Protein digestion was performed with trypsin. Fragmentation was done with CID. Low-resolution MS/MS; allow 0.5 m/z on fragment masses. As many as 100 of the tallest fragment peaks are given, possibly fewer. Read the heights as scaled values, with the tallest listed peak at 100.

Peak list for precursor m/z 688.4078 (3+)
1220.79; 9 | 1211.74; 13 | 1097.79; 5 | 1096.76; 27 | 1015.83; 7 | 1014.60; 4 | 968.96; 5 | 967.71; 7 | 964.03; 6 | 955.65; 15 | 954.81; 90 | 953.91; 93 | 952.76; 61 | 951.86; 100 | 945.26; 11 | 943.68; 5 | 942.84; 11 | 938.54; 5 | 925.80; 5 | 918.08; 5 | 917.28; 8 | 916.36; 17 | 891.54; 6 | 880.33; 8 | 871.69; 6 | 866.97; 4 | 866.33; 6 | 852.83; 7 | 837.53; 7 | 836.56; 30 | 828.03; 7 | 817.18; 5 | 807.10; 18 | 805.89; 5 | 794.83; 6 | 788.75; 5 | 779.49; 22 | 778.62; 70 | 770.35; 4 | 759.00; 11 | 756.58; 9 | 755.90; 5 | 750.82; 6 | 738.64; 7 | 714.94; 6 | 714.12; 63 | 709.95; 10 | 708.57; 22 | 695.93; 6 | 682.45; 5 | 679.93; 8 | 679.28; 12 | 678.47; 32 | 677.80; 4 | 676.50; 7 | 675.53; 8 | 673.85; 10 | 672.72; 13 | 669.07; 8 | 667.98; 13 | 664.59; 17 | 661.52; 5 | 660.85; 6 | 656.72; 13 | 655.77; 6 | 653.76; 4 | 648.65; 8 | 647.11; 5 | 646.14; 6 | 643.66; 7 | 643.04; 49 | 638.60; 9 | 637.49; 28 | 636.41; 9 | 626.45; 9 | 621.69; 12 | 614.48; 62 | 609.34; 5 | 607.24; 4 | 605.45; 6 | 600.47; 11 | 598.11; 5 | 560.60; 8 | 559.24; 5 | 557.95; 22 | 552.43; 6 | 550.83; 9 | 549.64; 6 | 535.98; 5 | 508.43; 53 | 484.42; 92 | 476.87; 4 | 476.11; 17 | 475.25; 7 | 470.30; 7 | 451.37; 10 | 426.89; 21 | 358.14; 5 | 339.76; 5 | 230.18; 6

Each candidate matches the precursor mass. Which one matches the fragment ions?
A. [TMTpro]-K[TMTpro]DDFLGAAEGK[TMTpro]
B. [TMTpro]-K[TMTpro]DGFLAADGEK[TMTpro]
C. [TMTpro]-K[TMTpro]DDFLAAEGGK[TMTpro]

A; [TMTpro]-K[TMTpro]DDFLGAAEGK[TMTpro]. Tally of matched b and y ions: 20 for A, 8 for B and 14 for C.

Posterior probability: 99%
Annotated peaks: y1 = 451.37 | y2 = 508.43 | y3 = 637.49 | y4 = 708.57 | y6 = 836.56 | y9 = 1211.74 | b2++ = 426.89 | b3 = 967.71 | b3++ = 484.42 | b4++ = 557.95 | b5++ = 614.48 | b6++ = 643.04 | b7++ = 678.47 | b8++ = 714.12 | b9++ = 778.62 | b10++ = 807.10 | y8 or b4-H2O = 1096.76 | y3 isotope = 638.60 | y6 isotope = 837.53